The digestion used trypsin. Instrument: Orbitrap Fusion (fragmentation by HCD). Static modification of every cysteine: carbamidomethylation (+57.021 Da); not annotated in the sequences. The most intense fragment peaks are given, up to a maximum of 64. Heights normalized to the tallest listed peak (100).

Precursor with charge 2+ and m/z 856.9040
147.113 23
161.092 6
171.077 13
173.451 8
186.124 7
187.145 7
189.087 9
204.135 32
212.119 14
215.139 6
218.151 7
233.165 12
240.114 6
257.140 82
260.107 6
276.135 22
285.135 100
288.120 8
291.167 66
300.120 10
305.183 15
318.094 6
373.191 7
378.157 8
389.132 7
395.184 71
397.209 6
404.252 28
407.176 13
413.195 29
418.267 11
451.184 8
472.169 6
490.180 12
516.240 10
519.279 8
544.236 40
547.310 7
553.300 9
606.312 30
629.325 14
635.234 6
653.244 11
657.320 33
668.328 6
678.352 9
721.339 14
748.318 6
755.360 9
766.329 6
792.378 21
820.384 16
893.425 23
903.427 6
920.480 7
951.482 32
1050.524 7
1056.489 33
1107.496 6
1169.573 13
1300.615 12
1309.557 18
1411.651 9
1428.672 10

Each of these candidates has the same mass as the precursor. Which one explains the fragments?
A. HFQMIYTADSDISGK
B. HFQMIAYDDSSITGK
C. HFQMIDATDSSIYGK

Option A. Compare the matched b and y ions: 20 for A, 12 for B and 10 for C.

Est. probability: 99%
Peak identities: y_1 (147.113) | y_2-H2O (186.124) | y_2 (204.135) | a_2 (257.140) | int(QM) (260.107) | int(FQ) (276.135) | b_2 (285.135) | int(TAD) (288.120) | y_3 (291.167) | int(DSD) (318.094) | int(QMI) (373.191) | int(ADSD) (389.132) | b_3-H2O (395.184) | y_4 (404.252) | int(FQM) (407.176) | b_3 (413.195) | int(YTAD) (451.184) | a_4 (516.240) | y_5 (519.279) | b_4 (544.236) | y_6 (606.312) | a_5 (629.325) | b_5 (657.320) | y_7 (721.339) | y_8 (792.378) | b_6 (820.384) | y_9 (893.425) | b_7-H2O (903.427) | y_10 (1056.489) | b_9 (1107.496) | y_11 (1169.573) | y_12 (1300.615) | b_11 (1309.557) | y_13-NH3 (1411.651) | y_13 (1428.672)